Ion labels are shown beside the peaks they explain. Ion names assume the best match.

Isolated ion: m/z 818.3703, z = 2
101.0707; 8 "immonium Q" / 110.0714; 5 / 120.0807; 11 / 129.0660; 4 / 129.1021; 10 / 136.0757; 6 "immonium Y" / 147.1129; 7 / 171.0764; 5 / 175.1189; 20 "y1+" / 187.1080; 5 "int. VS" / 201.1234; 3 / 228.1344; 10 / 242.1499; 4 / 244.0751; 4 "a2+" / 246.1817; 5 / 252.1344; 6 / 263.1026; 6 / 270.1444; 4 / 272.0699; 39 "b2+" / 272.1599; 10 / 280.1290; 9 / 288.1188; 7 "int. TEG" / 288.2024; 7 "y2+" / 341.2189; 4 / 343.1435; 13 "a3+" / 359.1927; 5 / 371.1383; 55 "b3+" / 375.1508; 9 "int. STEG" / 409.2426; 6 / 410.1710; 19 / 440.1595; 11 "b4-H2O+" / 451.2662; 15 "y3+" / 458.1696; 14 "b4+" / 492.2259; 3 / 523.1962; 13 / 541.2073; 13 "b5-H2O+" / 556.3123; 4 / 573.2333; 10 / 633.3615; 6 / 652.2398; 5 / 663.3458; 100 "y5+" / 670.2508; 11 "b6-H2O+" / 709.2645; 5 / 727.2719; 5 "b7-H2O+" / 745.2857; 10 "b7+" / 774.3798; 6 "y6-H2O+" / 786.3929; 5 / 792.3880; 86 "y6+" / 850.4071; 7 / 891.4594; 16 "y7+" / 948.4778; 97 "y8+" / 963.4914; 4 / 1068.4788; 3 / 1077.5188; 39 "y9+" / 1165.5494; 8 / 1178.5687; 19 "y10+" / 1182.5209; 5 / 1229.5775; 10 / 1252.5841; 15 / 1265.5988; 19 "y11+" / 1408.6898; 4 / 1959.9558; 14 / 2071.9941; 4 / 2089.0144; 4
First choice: [Gln->pyro-Glu]-QC[Carbamidomethyl]VSTEGVEPDYIR (confidence 0.99)
Modifications: cyclisation to pyroglutamate on the N-terminus and carbamidomethylation on C2 | Monoisotopic mass: 1634.7246 Da | Matched intensity: 71% | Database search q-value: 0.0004 | Measured neutral mass: 1634.726 Da | Residues whose order the peaks leave open: Q1-C2, P10-D11

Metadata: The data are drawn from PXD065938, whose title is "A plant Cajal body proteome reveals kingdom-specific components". The biological material was derived from Nicotiana benthamiana. Recorded for this sample: material: leaf nuclear fractions and isolated Cajal bodies; extract: fluorescence-activated sorted nuclei and particles, crosslink reversed; method: label-free, Orbitrap Exploris 480, top20 HCD; pooled peak list. Protein digestion was performed with trypsin. The software merged each recognised isotope cluster into one peak at charge 1.